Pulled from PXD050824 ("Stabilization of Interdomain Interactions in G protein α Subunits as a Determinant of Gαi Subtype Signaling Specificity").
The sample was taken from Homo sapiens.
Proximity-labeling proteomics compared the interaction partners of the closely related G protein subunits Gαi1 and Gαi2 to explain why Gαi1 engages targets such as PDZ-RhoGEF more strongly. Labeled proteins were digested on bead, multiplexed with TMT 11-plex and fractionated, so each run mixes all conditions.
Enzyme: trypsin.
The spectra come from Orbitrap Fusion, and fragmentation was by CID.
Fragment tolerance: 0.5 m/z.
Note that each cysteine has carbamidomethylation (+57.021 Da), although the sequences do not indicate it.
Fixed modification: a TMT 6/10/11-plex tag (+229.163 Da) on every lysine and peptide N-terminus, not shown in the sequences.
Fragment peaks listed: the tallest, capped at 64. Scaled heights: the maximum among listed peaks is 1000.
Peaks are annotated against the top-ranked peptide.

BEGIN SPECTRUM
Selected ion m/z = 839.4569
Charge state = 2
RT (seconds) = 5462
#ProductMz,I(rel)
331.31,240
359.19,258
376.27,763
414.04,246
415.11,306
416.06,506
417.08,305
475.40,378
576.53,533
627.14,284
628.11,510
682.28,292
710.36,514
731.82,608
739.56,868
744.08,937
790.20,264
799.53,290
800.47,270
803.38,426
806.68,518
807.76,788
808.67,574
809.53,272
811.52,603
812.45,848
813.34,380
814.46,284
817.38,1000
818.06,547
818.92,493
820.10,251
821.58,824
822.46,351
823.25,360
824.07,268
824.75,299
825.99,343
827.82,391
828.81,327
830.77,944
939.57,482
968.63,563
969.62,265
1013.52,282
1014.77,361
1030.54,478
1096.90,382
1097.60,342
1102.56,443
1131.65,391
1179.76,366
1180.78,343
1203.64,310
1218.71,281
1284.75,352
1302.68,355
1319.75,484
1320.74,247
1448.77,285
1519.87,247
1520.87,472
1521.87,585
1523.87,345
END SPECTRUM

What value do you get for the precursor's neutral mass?
Mass (neutral) 1676.899 Da, computed as (m/z − 1.00728) × 2.

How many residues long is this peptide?
Residues: 10.

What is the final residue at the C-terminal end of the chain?
K (lysine).

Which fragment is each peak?
376.27  y_1
475.40  y_2
576.53  y_3
739.56  y_4
968.63  y_6
1131.65  y_7
1218.71  y_8
1319.75  y_9
359.19  b_1
710.36  b_4
811.52  b_5
939.57  b_6
1102.56  b_7
1203.64  b_8
1302.68  b_9
331.31  a_1
682.28  a_4
830.77  prec-H2O++
969.62  y_6 isotope
1320.74  y_9 isotope

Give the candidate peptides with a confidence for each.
{"ETSYTQYTVK": "99%"}

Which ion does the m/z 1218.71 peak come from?
Ion y_8 is the peak at m/z 1218.71: the last 8 residues (SYTQYTVK), charge 1+.

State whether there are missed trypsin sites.
It has none.